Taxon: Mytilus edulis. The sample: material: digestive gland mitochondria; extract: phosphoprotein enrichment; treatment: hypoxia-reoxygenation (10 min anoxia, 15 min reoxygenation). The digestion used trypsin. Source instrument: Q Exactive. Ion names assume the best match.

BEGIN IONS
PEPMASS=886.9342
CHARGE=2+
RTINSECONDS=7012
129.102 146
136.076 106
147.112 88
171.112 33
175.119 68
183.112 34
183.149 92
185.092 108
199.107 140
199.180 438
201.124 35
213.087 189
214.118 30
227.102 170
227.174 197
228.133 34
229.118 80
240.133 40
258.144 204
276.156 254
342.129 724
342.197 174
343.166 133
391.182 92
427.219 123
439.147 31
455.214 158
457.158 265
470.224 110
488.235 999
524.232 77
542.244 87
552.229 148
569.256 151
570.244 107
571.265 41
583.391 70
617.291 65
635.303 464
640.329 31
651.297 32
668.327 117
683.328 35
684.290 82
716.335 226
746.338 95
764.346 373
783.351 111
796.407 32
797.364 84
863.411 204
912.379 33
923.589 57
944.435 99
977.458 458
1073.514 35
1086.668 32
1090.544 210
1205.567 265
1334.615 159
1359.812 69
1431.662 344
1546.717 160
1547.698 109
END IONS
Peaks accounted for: 129.102 -> y1-H2O | 147.112 -> y1 | 185.092 -> internal DP-CO | 199.107 -> internal PE-CO | 199.180 -> a2 | 201.124 -> internal LD-CO | 213.087 -> internal DP | 214.118 -> internal NV | 227.102 -> internal PE | 227.174 -> b2 | 228.133 -> internal IN | 229.118 -> internal LD | 258.144 -> y2-H2O | 276.156 -> y2 | 342.129 -> internal DPE | 391.182 -> y3 | 455.214 -> internal LDPE | 457.158 -> internal DPED | 470.224 -> y4-H2O | 488.235 -> y4 | 569.256 -> internal PEDIN | 617.291 -> y5-H2O | 635.303 -> y5 | 668.327 -> internal PEDINV | 683.328 -> b6 | 716.335 -> y12++ | 746.338 -> y6-H2O | 764.346 -> y6 | 796.407 -> b7 | 863.411 -> y7 | 977.458 -> y8 | 1073.514 -> y9-NH3 | 1090.544 -> y9 | 1205.567 -> y10 | 1334.615 -> y11 | 1431.662 -> y12
Candidates:
* LLDPEDINVEFPDEK: 0.99
Elemental formula: C79H121N17O29
Monoisotopic mass: 1771.8516 Da
Bonds covered: 13 of 14
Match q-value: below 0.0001
Protein match: Spectrin beta chain (MEDL_33066, A0A8S3SNE2)
Location: 198-212
Residues whose order the peaks leave open: none